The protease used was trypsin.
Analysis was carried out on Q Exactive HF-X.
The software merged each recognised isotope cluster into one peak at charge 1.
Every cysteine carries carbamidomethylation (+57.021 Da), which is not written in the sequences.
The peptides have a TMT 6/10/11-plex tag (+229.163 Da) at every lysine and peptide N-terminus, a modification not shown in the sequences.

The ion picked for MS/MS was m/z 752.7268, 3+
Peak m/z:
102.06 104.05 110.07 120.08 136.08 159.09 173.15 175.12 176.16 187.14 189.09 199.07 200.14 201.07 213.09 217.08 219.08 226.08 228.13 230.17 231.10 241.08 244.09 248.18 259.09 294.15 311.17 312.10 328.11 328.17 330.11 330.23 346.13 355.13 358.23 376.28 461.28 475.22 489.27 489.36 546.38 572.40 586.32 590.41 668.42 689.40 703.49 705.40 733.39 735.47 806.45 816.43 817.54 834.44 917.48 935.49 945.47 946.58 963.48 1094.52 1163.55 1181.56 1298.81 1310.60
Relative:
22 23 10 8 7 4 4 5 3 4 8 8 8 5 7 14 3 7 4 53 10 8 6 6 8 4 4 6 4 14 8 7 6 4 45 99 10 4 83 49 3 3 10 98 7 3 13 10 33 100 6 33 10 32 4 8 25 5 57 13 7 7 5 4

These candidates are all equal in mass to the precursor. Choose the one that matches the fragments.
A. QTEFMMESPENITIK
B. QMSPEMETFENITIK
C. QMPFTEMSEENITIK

The answer is C, QMPFTEMSEENITIK. b and y ions that find a matching peak: 8 for A, 10 for B and 15 for C.

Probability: 99%
Assignments:
mz,ion
102.06,imm. E
104.05,imm. M
120.08,imm. F
189.09,int(SE-CO)
199.07,int(SE-H2O)
200.14,int(NI-CO)
201.07,int(MS-H2O)
213.09,int(TE-H2O)
217.08,int(SE)
219.08,int(MS)
226.08,int(EN-H2O)
228.13,int(NI)
230.17,cleaved tag
231.10,int(TE)
241.08,int(EE-H2O)
244.09,int(EN)
259.09,int(EE)
328.11,int(SEE-H2O)
330.23,a1
346.13,int(SEE)
358.23,b1
376.28,y1
461.28,a2
475.22,int(PFTE)
489.27,b2
489.36,y2
572.40,y3-H2O
586.32,b3
590.41,y3
703.49,y4
705.40,a4
733.39,b4
806.45,a5
816.43,b5-H2O
817.54,y5
834.44,b5
935.49,a6
945.47,b6-H2O
946.58,y6
963.48,b6
1094.52,b7
1163.55,b8-H2O
1181.56,b8
1310.60,b9